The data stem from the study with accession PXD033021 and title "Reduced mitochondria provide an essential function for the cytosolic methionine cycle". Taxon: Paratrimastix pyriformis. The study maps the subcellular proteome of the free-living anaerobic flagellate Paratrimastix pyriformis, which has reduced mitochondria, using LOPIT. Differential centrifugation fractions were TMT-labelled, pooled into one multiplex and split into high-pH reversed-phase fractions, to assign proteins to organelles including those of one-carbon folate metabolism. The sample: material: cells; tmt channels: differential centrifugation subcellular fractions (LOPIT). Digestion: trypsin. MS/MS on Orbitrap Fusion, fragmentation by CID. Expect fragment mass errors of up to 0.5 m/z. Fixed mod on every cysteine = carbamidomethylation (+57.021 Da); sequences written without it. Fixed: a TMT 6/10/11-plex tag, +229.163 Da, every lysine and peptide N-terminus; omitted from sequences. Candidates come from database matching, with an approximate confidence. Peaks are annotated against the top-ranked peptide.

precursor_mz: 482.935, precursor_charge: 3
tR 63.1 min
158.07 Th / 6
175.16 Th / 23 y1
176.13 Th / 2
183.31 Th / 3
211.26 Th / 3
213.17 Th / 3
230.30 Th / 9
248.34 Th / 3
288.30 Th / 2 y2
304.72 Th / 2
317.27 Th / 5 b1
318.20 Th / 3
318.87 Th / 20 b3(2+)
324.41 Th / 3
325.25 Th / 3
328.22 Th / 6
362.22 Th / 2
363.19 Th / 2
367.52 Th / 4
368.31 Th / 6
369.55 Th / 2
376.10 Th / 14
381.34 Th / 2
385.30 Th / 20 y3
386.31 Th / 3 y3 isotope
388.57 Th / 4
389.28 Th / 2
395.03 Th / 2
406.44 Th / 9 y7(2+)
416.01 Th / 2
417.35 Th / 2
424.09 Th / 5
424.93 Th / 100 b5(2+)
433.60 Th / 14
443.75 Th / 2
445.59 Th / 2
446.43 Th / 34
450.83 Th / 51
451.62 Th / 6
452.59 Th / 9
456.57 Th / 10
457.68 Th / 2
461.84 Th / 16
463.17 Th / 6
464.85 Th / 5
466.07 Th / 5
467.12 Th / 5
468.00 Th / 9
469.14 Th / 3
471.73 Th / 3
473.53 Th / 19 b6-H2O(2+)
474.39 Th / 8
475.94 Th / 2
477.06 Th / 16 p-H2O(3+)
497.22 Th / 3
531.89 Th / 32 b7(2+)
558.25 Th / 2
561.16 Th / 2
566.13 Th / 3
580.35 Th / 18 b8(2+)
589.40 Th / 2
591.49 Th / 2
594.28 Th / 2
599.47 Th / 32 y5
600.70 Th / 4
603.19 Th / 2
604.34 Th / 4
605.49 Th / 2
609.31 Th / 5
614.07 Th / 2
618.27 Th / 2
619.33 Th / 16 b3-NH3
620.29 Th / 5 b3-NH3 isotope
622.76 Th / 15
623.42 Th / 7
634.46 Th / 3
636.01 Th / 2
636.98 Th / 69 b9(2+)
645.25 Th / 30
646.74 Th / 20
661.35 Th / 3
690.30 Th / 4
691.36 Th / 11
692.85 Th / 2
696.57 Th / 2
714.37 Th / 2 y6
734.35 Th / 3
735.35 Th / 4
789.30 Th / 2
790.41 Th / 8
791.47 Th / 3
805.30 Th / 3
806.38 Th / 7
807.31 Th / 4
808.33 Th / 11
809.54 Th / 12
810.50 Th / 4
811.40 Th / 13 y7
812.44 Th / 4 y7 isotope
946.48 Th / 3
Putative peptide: SYRPDDVPLR
ID confidence: 0.99
Formula: C61[13C]4H104N17[15N]O19 | Monoisotopic mass: 1445.7830 Da | Cleavages seen: 7 of 9 | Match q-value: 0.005 | Measured neutral mass: 1445.783 Da | Peptide ends: one end was not made by the enzyme